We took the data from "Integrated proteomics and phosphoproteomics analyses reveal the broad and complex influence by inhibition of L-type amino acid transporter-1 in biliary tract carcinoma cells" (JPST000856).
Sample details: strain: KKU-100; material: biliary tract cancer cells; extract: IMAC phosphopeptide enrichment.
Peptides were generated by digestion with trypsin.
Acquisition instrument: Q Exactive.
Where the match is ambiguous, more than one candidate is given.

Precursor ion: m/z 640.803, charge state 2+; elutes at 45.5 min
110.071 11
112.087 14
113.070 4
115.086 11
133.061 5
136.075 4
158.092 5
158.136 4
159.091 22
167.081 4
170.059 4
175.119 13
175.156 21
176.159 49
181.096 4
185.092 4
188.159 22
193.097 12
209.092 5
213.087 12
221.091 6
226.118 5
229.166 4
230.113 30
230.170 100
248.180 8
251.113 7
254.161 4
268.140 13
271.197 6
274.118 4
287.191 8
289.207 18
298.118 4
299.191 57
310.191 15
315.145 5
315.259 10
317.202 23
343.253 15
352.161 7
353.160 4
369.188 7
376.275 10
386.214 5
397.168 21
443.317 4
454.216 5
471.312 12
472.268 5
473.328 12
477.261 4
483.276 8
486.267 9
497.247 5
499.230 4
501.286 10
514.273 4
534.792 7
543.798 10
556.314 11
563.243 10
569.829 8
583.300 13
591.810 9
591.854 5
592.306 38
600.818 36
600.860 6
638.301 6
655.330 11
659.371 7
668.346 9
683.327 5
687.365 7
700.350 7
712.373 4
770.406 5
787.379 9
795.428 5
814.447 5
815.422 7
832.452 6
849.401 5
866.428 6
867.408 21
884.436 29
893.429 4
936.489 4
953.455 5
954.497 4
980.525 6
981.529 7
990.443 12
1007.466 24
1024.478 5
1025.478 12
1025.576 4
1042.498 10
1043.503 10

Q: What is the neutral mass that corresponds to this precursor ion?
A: 1279.591 Da; that is (m/z − 1.00728) times 2.

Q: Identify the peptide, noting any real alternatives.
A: (+229.16)-S(+79.97)PSWQRPN (99%)

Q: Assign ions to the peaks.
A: 230.170: whole tag | 230.113: y2 | 884.436: y7 | 159.091: imm. W | 867.408: y7-17 | 397.168: b1 | 112.087: imm. R-17 | 213.087: y2-17 | 563.243: b3-18 | 591.810: p-98^2 | 787.379: y6 | 483.276: b3-98 | 700.350: y5 | 369.188: y3-17 | 866.428: y7-18 | 386.214: y3 | 133.061: y1 | 497.247: y4-17 | 683.327: y5-17 | 477.261: b6-98^2 | 514.273: y4

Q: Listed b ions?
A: b1.

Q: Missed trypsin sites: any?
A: There are none.

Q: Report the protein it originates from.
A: PDZ and LIM domain protein 5 (PDLIM5, Q96HC4), residues 360 to 367.

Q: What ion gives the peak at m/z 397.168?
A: Peak m/z 397.168 -> b1: the first residue (S), charge 1+.